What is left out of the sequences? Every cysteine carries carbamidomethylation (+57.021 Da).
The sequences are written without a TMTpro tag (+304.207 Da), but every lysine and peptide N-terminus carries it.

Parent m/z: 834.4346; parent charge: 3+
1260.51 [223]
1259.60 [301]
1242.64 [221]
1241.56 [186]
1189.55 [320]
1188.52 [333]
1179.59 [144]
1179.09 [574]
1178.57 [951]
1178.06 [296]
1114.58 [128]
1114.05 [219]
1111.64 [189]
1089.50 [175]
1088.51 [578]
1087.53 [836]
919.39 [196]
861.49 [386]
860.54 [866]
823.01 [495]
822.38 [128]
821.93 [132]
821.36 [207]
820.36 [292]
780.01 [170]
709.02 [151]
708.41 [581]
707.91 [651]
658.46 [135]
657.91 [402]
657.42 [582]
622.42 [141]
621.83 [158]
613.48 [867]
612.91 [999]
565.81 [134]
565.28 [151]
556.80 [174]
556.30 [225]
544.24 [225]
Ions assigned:
y4: 544.24
b10^2+: 657.42
b11^2+: 707.91
y6: 820.36
b5: 860.54
b5 isotope: 861.49
y7: 919.39
y9: 1087.53
y9 isotope: 1088.51
b8-H2O: 1111.64
b18^2+: 1114.05
b19^2+: 1178.57
y10: 1188.52
y11-H2O: 1241.56
b9 or y11-NH3: 1242.64
y11: 1259.60
y11 isotope: 1260.51
Putative IDs:
1. IIEEAPATIATPAVFEHMEQ (good)
Formula: C106[13C]7H178N24[15N]2O35S
Monoisotopic mass: 2500.2844 Da
Precursor error: -1.0 ppm
Share of listed intensity explained: 51%
Measured neutral mass: 2500.282 Da
Residues the ladder does not order: I1-A5, P6-I9, P12-A13, F15-E16, H17-M18

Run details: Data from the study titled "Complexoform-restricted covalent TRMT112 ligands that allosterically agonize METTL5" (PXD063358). Species: Homo sapiens. Experimental condition: strain: Ramos; material: cells; extract: streptavidin enrichment of probe-labelled proteins (protein-directed ABPP); method: TMT multiplex, MS3, Orbitrap; multiplexed conditions: DMSO or competitors FWG-1A, FWG-1B, FWG-2A, FWG-2B (50 µM, 3 h) followed by alkyne probes FWG-3A, FWG-3B, FWG-4A, FWG-4B (10 µM, 1 h); fraction: 06. Digestion enzyme: trypsin. Note that fragmentation was by CID. Fragments were measured at unit resolution, so match them within 0.5 m/z.